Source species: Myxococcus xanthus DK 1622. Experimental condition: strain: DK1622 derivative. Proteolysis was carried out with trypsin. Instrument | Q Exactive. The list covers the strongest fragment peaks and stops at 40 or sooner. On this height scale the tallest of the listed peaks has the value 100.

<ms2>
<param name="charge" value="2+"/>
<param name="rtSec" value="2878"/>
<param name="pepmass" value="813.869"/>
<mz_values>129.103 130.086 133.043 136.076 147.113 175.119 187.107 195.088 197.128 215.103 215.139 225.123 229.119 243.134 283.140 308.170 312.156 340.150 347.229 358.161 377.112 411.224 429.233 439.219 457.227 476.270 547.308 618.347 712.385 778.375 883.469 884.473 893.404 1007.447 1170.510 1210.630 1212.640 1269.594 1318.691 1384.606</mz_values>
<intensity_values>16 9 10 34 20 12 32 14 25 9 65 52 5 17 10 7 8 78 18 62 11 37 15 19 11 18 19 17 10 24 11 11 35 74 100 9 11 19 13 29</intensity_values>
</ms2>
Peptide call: ELDVYNDC[+57.0215]AAESLK
P(correct): 99%
Also possible: none in contention
Chemical formula: C68H107N17O27S
Calculated monoisotopic mass: 1625.7243 Da
Intensity explained: 79%
Source protein: Tetratricopeptide repeat protein (MXAN_4870, Q1D2U5)
Organism: Myxococcus xanthus
Neutral mass: 1625.723 Da
Residues whose order the peaks leave open: E1-L2, S12-L13
Peak identities: y1-H2O = 129.10, y1-NH3 = 130.09, imm C(cam) = 133.04, imm Y = 136.08, y1 = 147.11, internal DV-CO = 187.11, internal DV = 215.10, a2 = 215.14, b2-H2O = 225.12, internal LD = 229.12, b2 = 243.13, b3-H2O = 340.15, y3 = 347.23, b3 = 358.16, a4 = 429.23, b4-H2O = 439.22, b4 = 457.23, y4 = 476.27, y5 = 547.31, y6 = 618.35, y7 = 778.38, y8 = 893.40, y9 = 1007.45, y10 = 1170.51, y12 = 1384.61